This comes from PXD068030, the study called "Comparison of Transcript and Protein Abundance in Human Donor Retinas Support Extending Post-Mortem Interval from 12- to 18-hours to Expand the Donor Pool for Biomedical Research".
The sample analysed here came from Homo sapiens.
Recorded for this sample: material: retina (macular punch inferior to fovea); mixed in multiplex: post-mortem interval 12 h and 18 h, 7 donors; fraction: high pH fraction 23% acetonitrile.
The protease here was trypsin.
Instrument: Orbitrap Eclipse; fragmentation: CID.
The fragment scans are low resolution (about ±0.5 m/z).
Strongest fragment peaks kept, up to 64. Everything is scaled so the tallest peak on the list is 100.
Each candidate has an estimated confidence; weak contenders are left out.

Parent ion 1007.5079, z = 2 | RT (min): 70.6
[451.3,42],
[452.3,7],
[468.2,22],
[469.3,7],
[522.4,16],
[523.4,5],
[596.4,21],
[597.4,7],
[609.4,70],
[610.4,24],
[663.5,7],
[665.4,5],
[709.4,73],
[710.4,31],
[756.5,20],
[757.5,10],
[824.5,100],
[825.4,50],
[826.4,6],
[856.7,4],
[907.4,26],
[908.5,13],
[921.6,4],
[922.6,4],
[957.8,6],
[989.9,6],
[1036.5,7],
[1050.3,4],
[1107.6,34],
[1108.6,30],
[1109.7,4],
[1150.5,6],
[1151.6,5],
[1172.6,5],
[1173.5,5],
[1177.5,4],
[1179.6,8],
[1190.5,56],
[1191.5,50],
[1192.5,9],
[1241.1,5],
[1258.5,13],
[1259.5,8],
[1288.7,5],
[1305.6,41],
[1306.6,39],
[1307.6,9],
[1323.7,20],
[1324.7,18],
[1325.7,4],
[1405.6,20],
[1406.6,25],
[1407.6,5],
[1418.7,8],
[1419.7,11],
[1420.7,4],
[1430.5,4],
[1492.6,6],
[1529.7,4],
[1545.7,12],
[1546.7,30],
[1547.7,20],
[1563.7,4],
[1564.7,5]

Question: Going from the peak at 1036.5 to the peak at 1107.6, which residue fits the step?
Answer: It works out to 71.1, which fits alanine (A) (residue mass 71.0).

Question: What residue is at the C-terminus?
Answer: The residue is lysine (K).

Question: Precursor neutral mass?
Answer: 2013.001 Da, i.e. (m/z − 1.00728) × 2.

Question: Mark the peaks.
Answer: y1 = 451.3, y1 iso1 = 452.3, b1 = 468.2, b1 iso1 = 469.3, y2 = 522.4, y2 iso1 = 523.4, b2 = 596.4, b2 iso1 = 597.4, y3 = 609.4, y3 iso1 = 610.4, b3 = 709.4, b3 iso1 = 710.4, y4 = 756.5, y4 iso1 = 757.5, b4 = 824.5, b4 iso1 = 825.4, y5 = 907.4, y5 iso1 = 908.5, b5 = 921.6, b6 = 1036.5, b7 = 1107.6, b7 iso1 = 1108.6, y8-H2O = 1172.6, y8 = 1190.5, y8 iso1 = 1191.5, b8 = 1258.5, b8 iso1 = 1259.5, y9-NH3 = 1288.7, y9 = 1305.6, y9 iso1 = 1306.6, b9 = 1405.6, y10 = 1418.7, b10 = 1492.6, y11-NH3 = 1529.7, b11-H2O = 1545.7, y11 = 1546.7, y11 iso1 = 1547.7, b11 = 1563.7, b11 iso1 = 1564.7

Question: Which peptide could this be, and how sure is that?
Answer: (tmtpro)-YQIDPDAC(triox)FSAK(tmtpro)
Confidence in the match: 0.90

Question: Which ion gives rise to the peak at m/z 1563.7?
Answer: You are looking at b11 at m/z 1563.7, which corresponds to the first 11 residues (YQIDPDACFSA), charge 1+.

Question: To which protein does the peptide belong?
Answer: Non-selective voltage-gated ion channel VDAC1 (VDAC1, P21796), residues 225 to 236.

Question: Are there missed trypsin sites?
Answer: Missed cleavages: none.

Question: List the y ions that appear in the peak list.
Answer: y1, y2, y3, y4, y5, y8, y9, y10 and y11.